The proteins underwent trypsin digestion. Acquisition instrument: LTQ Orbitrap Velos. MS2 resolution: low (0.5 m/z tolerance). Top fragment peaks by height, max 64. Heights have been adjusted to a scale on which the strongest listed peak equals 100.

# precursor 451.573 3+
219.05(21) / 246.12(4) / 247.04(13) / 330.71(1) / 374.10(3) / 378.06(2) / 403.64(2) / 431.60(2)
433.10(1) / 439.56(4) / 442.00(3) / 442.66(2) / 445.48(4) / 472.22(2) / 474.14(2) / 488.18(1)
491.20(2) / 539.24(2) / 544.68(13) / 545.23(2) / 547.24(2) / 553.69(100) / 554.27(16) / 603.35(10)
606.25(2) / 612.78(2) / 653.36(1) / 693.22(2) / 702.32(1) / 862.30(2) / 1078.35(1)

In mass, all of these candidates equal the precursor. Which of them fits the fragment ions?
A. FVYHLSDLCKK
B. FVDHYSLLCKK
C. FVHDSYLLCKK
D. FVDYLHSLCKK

A
The matched b and y ions number 17 for A, 10 for B, 10 for C and 10 for D.

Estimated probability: 0.99
Ion assignments:
y3 378.06
y4 491.20
y4(2+) 246.12
y5 606.25
y6 693.22
y7(2+) 403.64
y9(2+) 553.69
y10(2+) 603.35
b2 247.04
b6(2+) 374.10
b7 862.30
y9-H2O(2+) 544.68
a2 219.05
precursor-H2O(3+) 445.48